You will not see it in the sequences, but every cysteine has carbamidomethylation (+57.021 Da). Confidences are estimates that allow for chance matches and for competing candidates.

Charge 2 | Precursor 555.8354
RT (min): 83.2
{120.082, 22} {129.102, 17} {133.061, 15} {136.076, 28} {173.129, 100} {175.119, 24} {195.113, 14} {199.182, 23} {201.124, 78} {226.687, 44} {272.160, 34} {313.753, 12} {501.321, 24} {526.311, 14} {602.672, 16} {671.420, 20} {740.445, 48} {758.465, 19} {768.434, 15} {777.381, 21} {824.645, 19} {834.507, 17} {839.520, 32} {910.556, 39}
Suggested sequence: SLAVS(-h2o)GLGVIGR (confidence 90%)
Modified residues: dehydration on S5 | Precursor error: +0.5 ppm | Intensity explained: 58% | Bond coverage: 6 of 11 | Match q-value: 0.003 | From protein: DNA topoisomerase 2-beta (TOP2B, Q02880) | Precursor neutral mass: 1109.656 Da | Order not fixed by the main ion series: S1-L2, G6-L7, G8-G11
Labelled peaks:
175.119,y1 +R
501.321,y5
671.420,y7 +GL
740.445,y8 +S(-h2o)
839.520,y9 +V
910.556,y10 +A
201.124,b2 +SL
272.160,b3 +A
173.129,a2

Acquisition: Sample source (organism): Homo sapiens. Conditions of this sample: strain: HEK293T; material: nuclear extract; extract: pull-down with biotinylated G4-containing core promoter DNA; treatment: TMPyP4; dose: 20 µM. The digestion used trypsin. Run on Orbitrap Exploris 480, fragmented with HCD.